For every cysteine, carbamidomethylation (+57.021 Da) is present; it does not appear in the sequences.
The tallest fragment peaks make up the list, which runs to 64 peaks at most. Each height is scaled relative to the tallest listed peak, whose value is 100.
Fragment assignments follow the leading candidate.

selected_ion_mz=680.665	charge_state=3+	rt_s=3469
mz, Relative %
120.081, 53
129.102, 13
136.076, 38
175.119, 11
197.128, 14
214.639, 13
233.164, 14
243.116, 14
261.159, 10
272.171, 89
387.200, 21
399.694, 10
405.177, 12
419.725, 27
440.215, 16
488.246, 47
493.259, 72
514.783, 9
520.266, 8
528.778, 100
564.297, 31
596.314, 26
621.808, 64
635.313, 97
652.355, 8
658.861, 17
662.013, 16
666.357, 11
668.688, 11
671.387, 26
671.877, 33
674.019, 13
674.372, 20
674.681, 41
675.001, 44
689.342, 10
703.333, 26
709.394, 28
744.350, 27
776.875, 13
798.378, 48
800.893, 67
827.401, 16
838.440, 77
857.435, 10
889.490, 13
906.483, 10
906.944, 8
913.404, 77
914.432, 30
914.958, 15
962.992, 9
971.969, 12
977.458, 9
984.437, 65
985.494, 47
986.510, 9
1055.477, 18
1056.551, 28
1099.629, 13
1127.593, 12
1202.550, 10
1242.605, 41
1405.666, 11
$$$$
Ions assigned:
m/z 175.12: y1 +R
m/z 272.17: y2 +P
m/z 387.20: y3 +D
m/z 488.25: y4 +T
m/z 635.31: y5 +F
m/z 798.38: y6 +Y
m/z 399.69: y6(2+)
m/z 913.40: y7 +D
m/z 984.44: y8 +A
m/z 1055.48: y9 +A
m/z 1202.55: y10 +F
m/z 596.31: b5
m/z 709.39: b6 +L
m/z 838.44: b7 +E
m/z 419.73: b7(2+)
m/z 985.49: b8 +F
m/z 493.26: b8(2+)
m/z 1056.55: b9 +A
m/z 528.78: b9(2+)
m/z 1127.59: b10 +A
m/z 564.30: b10(2+)
m/z 1242.61: b11 +D
m/z 621.81: b11(2+)
m/z 1405.67: b12 +Y
m/z 703.33: b12(2+)
m/z 776.88: b13(2+) +F
m/z 827.40: b14(2+) +T
m/z 520.27: b9-17(2+)
m/z 405.18: int FAAD
m/z 440.22: int PDNI
m/z 120.08: imm(F)
m/z 136.08: imm(Y)
Best match: RPDNILEFAADYFTDPR (0.98)
Elemental formula: C92H134N24O29
Theoretical neutral mass: 2038.9749 Da
Matched intensity: 68%
Observed mass: 2038.973 Da
Residues whose order the peaks leave open: R1-I5

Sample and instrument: Experimental condition: run type: standard. Fragmentation method: HCD. Material: synthetic peptides.